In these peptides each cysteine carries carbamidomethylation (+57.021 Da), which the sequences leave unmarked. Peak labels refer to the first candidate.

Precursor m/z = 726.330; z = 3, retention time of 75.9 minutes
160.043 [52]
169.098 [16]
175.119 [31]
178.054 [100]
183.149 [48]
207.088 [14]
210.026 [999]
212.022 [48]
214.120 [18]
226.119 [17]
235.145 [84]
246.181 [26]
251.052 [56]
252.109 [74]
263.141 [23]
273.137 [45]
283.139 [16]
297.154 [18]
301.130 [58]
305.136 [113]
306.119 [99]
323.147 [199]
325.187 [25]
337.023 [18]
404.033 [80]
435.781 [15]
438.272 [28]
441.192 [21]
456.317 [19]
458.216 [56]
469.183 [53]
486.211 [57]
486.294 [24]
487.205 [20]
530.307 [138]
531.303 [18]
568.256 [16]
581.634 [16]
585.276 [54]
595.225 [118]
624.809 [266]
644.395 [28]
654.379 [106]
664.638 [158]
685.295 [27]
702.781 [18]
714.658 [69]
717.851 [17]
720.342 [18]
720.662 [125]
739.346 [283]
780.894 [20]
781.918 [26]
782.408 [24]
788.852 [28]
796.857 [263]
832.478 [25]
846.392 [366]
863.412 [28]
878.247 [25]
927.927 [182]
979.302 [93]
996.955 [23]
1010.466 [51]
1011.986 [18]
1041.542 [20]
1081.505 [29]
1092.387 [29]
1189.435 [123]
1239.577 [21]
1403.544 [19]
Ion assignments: 175.119 (y1); 235.145 (int YV-CO); 252.109 (int NH); 263.141 (int YV); 273.137 (int HY-CO); 301.130 (int HY); 305.136 (b3-H2O); 306.119 (b3-NH3); 323.147 (b3); 458.216 (a4); 469.183 (b4-NH3); 486.211 (b4); 530.307 (y4); 568.256 (b5-NH3); 585.276 (b5); 624.809 (y10(2+)); 664.638 (y17(3+)); 720.662 (prec-NH3(3+)); 739.346 (y13(2+)); 796.857 (y14(2+)); 846.392 (y15(2+)); 927.927 (y16(2+))
Candidate sequences:
#1 ANHYVN[+0.9840]GGDFGNREDQINR, probability 90%
PTMs: deamidation on N6
Elemental formula: C90H133N31O33
Cleavages seen: 8 of 18
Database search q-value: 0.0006
Organism: Drosophila melanogaster
Precursor neutral mass: 2175.968 Da
Order taken from the database: A1-N2, G7-D9, F10-D15, Q16-N18

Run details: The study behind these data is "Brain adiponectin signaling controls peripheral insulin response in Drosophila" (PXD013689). The sample comes from Drosophila melanogaster. Conditions of this sample: material: whole larvae lysate; extract: anti-Myc immunoprecipitation. Enzymatic digestion was performed using trypsin. Instrument for these spectra: Q Exactive.